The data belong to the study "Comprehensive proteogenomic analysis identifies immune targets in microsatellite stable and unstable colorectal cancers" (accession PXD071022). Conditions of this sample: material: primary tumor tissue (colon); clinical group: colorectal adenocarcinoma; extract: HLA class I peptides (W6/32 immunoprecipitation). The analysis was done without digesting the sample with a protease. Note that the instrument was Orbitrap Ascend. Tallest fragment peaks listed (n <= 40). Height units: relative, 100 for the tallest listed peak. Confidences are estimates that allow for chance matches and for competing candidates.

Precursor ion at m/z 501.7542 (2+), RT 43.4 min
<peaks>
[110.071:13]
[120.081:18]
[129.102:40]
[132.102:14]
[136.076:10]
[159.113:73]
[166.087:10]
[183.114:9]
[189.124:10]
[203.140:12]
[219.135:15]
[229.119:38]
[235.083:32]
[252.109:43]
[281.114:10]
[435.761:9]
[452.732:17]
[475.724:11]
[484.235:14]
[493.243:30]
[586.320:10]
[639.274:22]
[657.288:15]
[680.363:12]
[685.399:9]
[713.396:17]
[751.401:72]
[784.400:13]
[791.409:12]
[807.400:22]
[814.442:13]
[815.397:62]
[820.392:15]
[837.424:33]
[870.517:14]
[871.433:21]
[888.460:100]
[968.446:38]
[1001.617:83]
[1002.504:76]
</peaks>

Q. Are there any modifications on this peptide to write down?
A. Negative.

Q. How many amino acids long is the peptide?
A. Residues: 9.

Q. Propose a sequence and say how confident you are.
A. NHASAKLDF, probability 99%

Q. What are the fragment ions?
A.
166.087	y1
281.114	y2
680.363	y6
751.401	y7
888.460	y8
252.109	b2
837.424	b8
871.433	y8-NH3
235.083	b2-NH3
820.392	b8-NH3
493.243	parent-NH3 2+
1002.504	parent
110.071	immonium H
120.081	immonium F

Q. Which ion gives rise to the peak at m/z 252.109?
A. m/z 252.109 is assigned as b2, that is, the first 2 residues (NH), charge 1+.

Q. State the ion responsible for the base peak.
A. m/z 888.460 represents y8, namely the last 8 residues (HASAKLDF), charge 1+.

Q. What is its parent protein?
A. Insulin-induced gene 1 protein (INSIG1, O15503), residues 175 to 183.

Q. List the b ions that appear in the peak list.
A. b2 and b8.